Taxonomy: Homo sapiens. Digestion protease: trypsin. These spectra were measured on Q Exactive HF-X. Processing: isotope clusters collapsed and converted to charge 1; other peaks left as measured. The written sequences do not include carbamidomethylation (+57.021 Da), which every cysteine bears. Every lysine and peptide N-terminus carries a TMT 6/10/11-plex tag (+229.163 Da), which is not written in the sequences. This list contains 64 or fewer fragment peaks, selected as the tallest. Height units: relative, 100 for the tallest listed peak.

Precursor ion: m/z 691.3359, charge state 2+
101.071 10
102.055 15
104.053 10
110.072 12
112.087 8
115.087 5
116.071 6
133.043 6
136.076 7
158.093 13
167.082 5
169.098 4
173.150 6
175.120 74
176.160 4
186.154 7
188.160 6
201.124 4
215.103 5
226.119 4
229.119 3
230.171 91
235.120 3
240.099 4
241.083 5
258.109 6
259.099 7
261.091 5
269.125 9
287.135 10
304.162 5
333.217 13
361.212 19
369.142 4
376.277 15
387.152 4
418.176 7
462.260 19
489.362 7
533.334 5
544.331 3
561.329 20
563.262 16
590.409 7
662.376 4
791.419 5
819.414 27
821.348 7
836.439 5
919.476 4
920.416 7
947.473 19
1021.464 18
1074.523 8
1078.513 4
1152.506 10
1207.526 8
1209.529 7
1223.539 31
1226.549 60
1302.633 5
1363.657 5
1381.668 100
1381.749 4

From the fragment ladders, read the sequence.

Precursor m/z 691.3359 at 2+ works out to 1380.657 Da neutral mass.

Stepping through the y ions from the C-terminus, beginning from water plus a proton (19.018):
y1 175.120: +156.102 = R
y2 304.162: +129.042 = E
y4 563.262: +259.100 = a mass that would fit C(+57.02) + V, or M + Q
y6 821.348: +258.086 = tentatively E + E
y7 920.416: +99.068 = V
y8 1021.464: +101.048 = T
What is left from the last y ion to MH+: 360.20 = M with the terminal +229.16

b series read N-terminus first; origin at a proton (1.007):
b1 361.212: +360.205 = M with the terminal +229.16
b2 462.260: +101.048 = T
b3 561.329: +99.069 = V
b5 819.414: +258.085 = tentatively E + E
b6 947.473: +128.059 = Q
b7 1078.513: +131.040 = M
Remaining mass between the last b ion and MH+ - H2O: 285.14 = a mass that would fit E + R, or V + W

Partial sequence: MTV[gap 258.085]QMER.

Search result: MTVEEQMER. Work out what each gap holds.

258.085 Da is EE, whose residues add up to 258.085.
Calculated mass 1380.658 Da; observed 1380.657 Da.

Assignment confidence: 0.99
Assigned peaks:
immonium Q: 101.071
immonium E: 102.055
immonium M: 104.053
immonium R-17: 112.087
y1-17: 158.093
y1: 175.120
cleaved tag: 230.171
y2-17: 287.135
y2: 304.162
a1: 333.217
b1: 361.212
int EEQ-18: 369.142
int EEQ: 387.152
y3-17: 418.176
b2: 462.260
a3: 533.334
b3: 561.329
y4: 563.262
a5: 791.419
b5: 819.414
y6: 821.348
a6: 919.476
y7: 920.416
b6: 947.473
y8: 1021.464
b7: 1078.513
p: 1381.668